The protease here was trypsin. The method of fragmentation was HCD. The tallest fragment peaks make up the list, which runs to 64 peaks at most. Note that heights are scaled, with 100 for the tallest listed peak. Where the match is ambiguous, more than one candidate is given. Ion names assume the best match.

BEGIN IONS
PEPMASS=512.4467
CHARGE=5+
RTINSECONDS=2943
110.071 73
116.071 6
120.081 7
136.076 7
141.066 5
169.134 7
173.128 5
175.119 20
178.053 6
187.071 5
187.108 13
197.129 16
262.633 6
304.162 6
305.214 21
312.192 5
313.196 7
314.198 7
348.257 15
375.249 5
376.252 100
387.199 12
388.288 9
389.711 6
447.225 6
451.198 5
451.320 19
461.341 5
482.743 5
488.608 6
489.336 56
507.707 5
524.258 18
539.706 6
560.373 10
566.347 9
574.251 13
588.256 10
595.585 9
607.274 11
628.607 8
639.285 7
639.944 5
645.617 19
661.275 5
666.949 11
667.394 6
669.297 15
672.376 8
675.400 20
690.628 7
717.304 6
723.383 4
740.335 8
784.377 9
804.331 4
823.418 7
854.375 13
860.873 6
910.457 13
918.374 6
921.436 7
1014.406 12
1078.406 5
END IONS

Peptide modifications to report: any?
Yes, this peptide has a TMTpro tag on the N-terminus, carbamidomethylation on C12 and oxidation on M17.

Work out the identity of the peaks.
110.071 H immonium, 175.119 y1, 187.071 internal-AD, 304.162 y2, 305.214 cleaved tag, 348.257 a1, 376.252 b1, 387.199 y3-CH4SO, 451.198 y3, 461.341 a2, 489.336 b2, 507.707 y8-CH4SO++, 524.258 y4-CH4SO, 539.706 y8++, 560.373 b3, 588.256 y4, 595.585 y14+++, 628.607 y15+++, 639.285 y5-CH4SO, 666.949 y16+++, 672.376 b10++, 675.400 b4, 690.628 y17+++, 740.335 y6-CH4SO, 804.331 y6, 854.375 y7-CH4SO, 918.374 y7, 1014.406 y8-CH4SO, 1078.406 y8

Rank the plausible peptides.
(+304.21)-ALADVMRPQGHC(+57.02)NTDHM(+15.99)ER
Estimated confidence: firm, 99%

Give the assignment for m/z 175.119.
The peak at m/z 175.119 comes from y1, that is, the last residue (R), charge 1+.

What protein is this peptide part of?
Protein shisa-9 (Shisa9, Q9CZN4, Mus musculus), residues 189 to 207.